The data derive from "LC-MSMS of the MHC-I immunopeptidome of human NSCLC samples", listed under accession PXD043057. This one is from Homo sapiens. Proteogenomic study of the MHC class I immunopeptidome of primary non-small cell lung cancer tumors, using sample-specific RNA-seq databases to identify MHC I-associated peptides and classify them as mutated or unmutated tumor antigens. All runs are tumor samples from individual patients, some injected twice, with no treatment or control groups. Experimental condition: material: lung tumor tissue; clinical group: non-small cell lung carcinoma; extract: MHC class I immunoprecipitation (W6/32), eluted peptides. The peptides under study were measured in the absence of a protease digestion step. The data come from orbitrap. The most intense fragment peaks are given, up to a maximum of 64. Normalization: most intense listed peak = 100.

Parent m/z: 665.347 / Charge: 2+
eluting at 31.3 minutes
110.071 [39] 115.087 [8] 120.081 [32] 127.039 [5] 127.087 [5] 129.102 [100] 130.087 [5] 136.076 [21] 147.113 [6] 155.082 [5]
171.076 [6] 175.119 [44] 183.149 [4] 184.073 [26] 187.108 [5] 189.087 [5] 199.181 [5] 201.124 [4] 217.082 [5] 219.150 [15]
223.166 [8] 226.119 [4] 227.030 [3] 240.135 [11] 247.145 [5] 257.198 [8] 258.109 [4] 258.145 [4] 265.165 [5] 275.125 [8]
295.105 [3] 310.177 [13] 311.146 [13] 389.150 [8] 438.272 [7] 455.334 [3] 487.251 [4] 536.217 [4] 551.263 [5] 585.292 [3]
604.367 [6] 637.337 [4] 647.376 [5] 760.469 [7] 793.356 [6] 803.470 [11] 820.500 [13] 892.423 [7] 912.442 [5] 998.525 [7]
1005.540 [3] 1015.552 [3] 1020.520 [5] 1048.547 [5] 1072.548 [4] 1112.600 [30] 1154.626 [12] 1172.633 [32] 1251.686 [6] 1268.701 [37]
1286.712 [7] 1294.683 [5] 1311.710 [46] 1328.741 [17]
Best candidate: KEMEQFVKKY (0.90)
Mods: none; Elemental formula: C61H96N14O17S; Theoretical neutral mass: 1328.6799 Da; Cleavages seen: 4 of 9; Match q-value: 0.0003; Species: Homo sapiens; Observed mass: 1328.679 Da; Order taken from the database: K1-E2, M3-F6, K9-Y10
Peak annotations:
110.071 [39] [unknown] 115.087 [8] [unknown] 120.081 [32] [immonium F] 127.039 [5] [unknown] 127.087 [5] [unknown] 129.102 [100] [unknown] 130.087 [5] [unknown] 136.076 [21] [immonium Y] 147.113 [6] [unknown] 155.082 [5] [unknown]
171.076 [6] [unknown] 175.119 [44] [unknown] 183.149 [4] [unknown] 184.073 [26] [unknown] 187.108 [5] [unknown] 189.087 [5] [unknown] 199.181 [5] [unknown] 201.124 [4] [unknown] 217.082 [5] [unknown] 219.150 [15] [unknown]
223.166 [8] [unknown] 226.119 [4] [unknown] 227.030 [3] [unknown] 240.135 [11] [b2-H2O] 247.145 [5] [unknown] 257.198 [8] [unknown] 258.109 [4] [unknown] 258.145 [4] [b2] 265.165 [5] [unknown] 275.125 [8] [unknown]
295.105 [3] [unknown] 310.177 [13] [y2] 311.146 [13] [unknown] 389.150 [8] [unknown] 438.272 [7] [y3] 455.334 [3] [unknown] 487.251 [4] [unknown] 536.217 [4] [unknown] 551.263 [5] [unknown] 585.292 [3] [unknown]
604.367 [6] [unknown] 637.337 [4] [unknown] 647.376 [5] [unknown] 760.469 [7] [unknown] 793.356 [6] [b6] 803.470 [11] [unknown] 820.500 [13] [unknown] 892.423 [7] [b7] 912.442 [5] [unknown] 998.525 [7] [unknown]
1005.540 [3] [unknown] 1015.552 [3] [unknown] 1020.520 [5] [b8] 1048.547 [5] [unknown] 1072.548 [4] [y8] 1112.600 [30] [unknown] 1154.626 [12] [unknown] 1172.633 [32] [unknown] 1251.686 [6] [unknown] 1268.701 [37] [unknown]
1286.712 [7] [unknown] 1294.683 [5] [unknown] 1311.710 [46] [unknown] 1328.741 [17] [unknown]